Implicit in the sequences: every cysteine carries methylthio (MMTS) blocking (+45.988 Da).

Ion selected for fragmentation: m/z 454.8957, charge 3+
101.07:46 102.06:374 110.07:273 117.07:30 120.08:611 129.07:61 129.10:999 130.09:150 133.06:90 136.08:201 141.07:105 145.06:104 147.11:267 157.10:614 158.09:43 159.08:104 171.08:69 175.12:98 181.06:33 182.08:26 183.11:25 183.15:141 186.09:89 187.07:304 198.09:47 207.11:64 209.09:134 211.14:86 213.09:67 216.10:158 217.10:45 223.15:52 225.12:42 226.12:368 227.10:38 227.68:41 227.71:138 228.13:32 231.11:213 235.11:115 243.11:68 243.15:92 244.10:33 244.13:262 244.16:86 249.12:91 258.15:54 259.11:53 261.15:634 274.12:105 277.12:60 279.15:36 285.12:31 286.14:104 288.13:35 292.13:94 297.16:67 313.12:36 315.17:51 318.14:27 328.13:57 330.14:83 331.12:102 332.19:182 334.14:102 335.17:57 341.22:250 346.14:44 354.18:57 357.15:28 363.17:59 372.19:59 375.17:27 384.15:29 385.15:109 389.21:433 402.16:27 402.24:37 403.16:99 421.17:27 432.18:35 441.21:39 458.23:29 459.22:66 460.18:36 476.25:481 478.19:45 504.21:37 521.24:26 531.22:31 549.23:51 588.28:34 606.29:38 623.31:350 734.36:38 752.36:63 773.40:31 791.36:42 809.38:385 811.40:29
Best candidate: [Acetyl]-MPAVLGFEGSANK
Est. probability: 70%
Alternatives: [Acetyl]-MPAVLGEFGSANK - 25%
Two adjacent residues could be the other way round.
Precursor neutral mass: 1361.665 Da
Peak annotations (top candidate):
y1	147.11
y2	261.15
y3	332.19
y5	476.25
y7	752.36
y8	809.38
b4	441.21
y1-H2O	129.10
y1-NH3	130.09
y2-H2O	243.15
y2-NH3	244.13
y3-NH3	315.17
y5-H2O	458.23
y5-NH3	459.22
int. GSA-H2O	198.09
int. GSA	216.10
int. GSAN	330.14
int. GFE	334.14
int. AVLG	341.22
int. FEGS	421.17
immonium E	102.06
immonium F	120.08

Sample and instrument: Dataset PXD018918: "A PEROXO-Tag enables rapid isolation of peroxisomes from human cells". Sample origin: Homo sapiens. The sample: strain: HEK293T; material: whole-cell lysate; extract: none (whole-cell digest); pool: Control-PEROXO and HA-PEROXO cells combined, high pH fractionated. Digested with trypsin. The peptides were measured on Q Exactive HF-X.